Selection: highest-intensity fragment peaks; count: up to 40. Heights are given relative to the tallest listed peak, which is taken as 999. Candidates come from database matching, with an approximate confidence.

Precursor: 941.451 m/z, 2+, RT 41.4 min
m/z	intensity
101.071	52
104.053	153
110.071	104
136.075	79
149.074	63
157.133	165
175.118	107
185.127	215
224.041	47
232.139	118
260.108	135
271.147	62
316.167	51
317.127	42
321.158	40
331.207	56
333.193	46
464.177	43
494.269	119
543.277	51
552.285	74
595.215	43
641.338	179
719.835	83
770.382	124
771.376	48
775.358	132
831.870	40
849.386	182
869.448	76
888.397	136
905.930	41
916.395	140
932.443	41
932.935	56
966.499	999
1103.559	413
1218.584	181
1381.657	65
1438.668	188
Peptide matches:
  ALMQGYDHPVEFYVGR | 99%
Modifications: none
Calculated monoisotopic mass: 1880.8880 Da
Bonds covered: 15 of 15
Measured neutral mass: 1880.887 Da
Order taken from the database: none
Fragment assignments: 101.071 is imm. Q, 104.053 is imm. M, 110.071 is imm. H, 136.075 is imm. Y, 157.133 is a2+, 175.118 is y1+, 185.127 is b2+, 232.139 is y2+, 260.108 is int. MQ, 316.167 is b3+, 317.127 is int. MQG, 331.207 is y3+, 464.177 is int. QGYD, 494.269 is y4+, 543.277 is y9-H2O++, 552.285 is y9++, 641.338 is y5+, 719.835 is y12++, 770.382 is y6+, 775.358 is y13-NH3++, 849.386 is y14++, 869.448 is y7+, 888.397 is a8+, 905.930 is y15++, 916.395 is b8+, 932.443 is precursor-H2O++, 932.935 is precursor-NH3++, 966.499 is y8+, 1103.559 is y9+, 1218.584 is y10+, 1381.657 is y11+, 1438.668 is y12+

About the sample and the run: For digestion, trypsin was used. Analysis was carried out on Q Exactive HF.